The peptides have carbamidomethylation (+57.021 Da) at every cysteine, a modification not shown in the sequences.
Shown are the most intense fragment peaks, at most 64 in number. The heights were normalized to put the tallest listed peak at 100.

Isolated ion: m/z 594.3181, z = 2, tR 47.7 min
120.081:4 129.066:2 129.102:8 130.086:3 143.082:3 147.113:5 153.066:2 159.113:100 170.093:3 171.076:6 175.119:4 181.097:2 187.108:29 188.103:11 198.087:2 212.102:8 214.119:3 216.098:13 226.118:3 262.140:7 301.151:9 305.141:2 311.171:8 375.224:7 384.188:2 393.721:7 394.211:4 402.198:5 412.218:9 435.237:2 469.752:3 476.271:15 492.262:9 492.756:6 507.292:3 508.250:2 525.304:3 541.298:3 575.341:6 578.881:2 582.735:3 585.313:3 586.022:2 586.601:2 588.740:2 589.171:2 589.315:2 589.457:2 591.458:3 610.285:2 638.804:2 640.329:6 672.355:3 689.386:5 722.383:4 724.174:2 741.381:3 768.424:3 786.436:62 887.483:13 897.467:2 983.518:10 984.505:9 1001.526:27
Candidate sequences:
* SVNTPNVTLDK (prob. 99%)
Modifications: none
Calculated monoisotopic mass: 1186.6194 Da
Mass error: +1.9 ppm
Explained intensity: 84%
Bonds covered: 9 of 10
Measured neutral mass: 1186.622 Da
Peak assignments:
129.10: y1-H2O+
130.09: y1-NH3+
147.11: y1+
159.11: a2+
187.11: b2+
188.10: int(NT-CO)
198.09: int(NT-H2O)
212.10: int(PN)
214.12: int(VN)
216.10: int(NT)
262.14: y2+
301.15: b3+
311.17: int(PNV)
375.22: y3+
384.19: b4-H2O+
393.72: y7++
402.20: b4+
412.22: int(VNTP)
435.24: y8-H2O++
476.27: y4+
492.26: y9-H2O++
492.76: y9-NH3++
525.30: int(PNVTL)
575.34: y5+
585.31: parent-H2O++
640.33: int(PNVTLD)
672.36: y6-NH3+
689.39: y6+
768.42: y7-H2O+
786.44: y7+
887.48: y8+
983.52: y9-H2O+
984.51: y9-NH3+
1001.53: y9+

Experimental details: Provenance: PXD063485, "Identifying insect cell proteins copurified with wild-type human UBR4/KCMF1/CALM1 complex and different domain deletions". The sample analysed here came from Trichoplusia ni. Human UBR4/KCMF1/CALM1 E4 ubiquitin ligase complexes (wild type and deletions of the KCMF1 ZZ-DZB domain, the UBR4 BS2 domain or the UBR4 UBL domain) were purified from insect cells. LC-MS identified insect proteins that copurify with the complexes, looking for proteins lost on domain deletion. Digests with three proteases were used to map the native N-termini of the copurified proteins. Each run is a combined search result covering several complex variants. Conditions of this sample: strain: High Five cells; material: purified recombinant human UBR4/KCMF1/CALM1 complex with copurified insect proteins; extract: HisTrap affinity and size-exclusion purification. Protein cleavage by trypsin. Fragmentation: HCD; instrument: Orbitrap Exploris 480.